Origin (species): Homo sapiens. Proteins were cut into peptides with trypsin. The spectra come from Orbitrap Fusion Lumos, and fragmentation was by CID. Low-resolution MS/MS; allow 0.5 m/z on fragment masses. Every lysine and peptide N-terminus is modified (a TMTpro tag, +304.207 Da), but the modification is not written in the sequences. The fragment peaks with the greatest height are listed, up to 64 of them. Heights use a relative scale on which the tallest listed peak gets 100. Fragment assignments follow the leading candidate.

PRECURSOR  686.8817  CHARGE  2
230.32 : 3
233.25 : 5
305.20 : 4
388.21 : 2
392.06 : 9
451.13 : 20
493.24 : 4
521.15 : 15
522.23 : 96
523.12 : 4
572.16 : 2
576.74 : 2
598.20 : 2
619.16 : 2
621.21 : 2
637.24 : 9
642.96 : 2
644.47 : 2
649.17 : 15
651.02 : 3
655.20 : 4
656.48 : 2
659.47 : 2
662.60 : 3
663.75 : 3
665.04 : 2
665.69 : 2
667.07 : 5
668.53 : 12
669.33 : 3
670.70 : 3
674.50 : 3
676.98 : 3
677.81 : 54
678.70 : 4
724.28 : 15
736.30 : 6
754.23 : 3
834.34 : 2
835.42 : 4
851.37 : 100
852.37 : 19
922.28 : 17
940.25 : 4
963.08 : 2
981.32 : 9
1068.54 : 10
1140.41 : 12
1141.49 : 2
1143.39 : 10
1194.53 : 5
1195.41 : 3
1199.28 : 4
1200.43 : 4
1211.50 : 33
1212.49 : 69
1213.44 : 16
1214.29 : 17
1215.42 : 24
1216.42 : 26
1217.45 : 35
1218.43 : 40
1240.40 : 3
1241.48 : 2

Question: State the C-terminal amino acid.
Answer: Lysine, symbol K.

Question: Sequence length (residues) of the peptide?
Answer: 7 residues.

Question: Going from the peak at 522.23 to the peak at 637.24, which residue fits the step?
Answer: The two peaks differ by 115.01; this matches aspartate (D), residue mass 115.03.

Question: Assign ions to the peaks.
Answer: 392.06 b1; 451.13 y1; 493.24 a2; 521.15 b2; 522.23 y2; 523.12 y2+i; 619.16 y3-H2O; 621.21 a3; 637.24 y3; 649.17 b3; 677.81 precursor-H2O(2+); 724.28 y4; 736.30 b4; 851.37 b5; 852.37 y5; 922.28 b6; 981.32 y6

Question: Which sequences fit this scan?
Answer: SEQSDAK (almost certain, 99%)

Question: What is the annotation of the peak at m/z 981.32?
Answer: The annotation at m/z 981.32 is y6, which stands for the last 6 residues (EQSDAK), charge 1+.

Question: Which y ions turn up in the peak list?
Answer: y1, y2, y3, y4, y5 and y6.